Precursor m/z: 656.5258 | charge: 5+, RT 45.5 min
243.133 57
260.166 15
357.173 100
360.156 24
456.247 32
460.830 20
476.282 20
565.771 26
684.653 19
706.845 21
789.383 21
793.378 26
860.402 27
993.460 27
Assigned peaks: 476.282 -> y5+; 993.460 -> y10+; 565.771 -> y11++ +H; 684.653 -> y20+++; 860.402 -> y25+++; 243.133 -> b2+ +IE; 357.173 -> b3+ +N; 456.247 -> b4+ +V; 360.156 -> int PFD
Rank 1: IENVPFDVTVLHQSPAMAAQHGMVDN[Deamidated]GSGKK
Reliability: 85%
Modifications: deamidation on N26
Error: +2.0 ppm
Share of listed intensity explained: 76%
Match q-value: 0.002
Measured neutral mass: 3277.593 Da
Order not fixed by the main ion series: I1-E2, P5-F6, D7-L11, H12-Q20, G22-N26, G27-K31

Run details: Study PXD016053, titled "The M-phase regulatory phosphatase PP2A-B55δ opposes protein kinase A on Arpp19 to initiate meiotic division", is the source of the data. Source species: Xenopus laevis. Proteolysis: trypsin. Instrument = Q Exactive Plus.